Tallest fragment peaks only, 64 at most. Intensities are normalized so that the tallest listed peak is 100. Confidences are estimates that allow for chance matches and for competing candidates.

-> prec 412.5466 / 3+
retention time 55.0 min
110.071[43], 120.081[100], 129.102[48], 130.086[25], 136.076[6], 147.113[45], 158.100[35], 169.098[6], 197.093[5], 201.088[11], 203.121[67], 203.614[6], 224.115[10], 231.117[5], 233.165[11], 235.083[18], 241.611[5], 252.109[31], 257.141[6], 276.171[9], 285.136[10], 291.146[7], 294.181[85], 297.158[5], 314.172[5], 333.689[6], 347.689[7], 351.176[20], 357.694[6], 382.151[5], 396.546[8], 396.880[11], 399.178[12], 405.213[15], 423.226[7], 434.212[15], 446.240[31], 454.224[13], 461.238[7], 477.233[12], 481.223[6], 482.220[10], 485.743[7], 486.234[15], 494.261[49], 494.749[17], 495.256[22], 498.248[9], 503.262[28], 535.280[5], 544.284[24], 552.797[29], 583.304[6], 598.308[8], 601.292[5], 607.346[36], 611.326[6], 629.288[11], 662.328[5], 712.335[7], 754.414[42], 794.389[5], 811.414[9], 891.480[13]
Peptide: MVNHFIAEFK (prob. 99%)
Mods: none; Chemical formula: C58H86N14O14S; Precursor mass error: +0.9 ppm; Cleavages seen: 9 of 9; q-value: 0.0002; Observed mass: 1234.618 Da
Interpreted peaks:
- imm(H), 110.07
- imm(F), 120.08
- y1-H2O, 129.10
- y1-NH3, 130.09
- y1, 147.11
- int(AE), 201.09
- a2, 203.12
- int(NH-CO), 224.12
- b2, 231.12
- b4++, 241.61
- int(NH), 252.11
- int(HF-CO), 257.14
- y2-H2O, 276.17
- int(HF), 285.14
- y2, 294.18
- int(IAE), 314.17
- int(VNH), 351.18
- int(NHF), 399.18
- y3-H2O, 405.21
- y3, 423.23
- y7++, 446.24
- a4, 454.22
- int(FIAE), 461.24
- y4-NH3, 477.23
- b4, 482.22
- y4, 494.26
- y8-NH3++, 494.75
- int(VNHF), 498.25
- y8++, 503.26
- y9-NH3++, 544.28
- y9++, 552.80
- a5, 601.29
- y5, 607.35
- b5, 629.29
- y6, 754.41
- y7, 891.48

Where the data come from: Species of origin: Rattus norvegicus. Sample conditions: strain: BXH6 recombinant inbred; material: liver; genotype: wild type. The protease used was trypsin. The peptide ions were fragmented by HCD; the mass spectrometer was Orbitrap Exploris 480.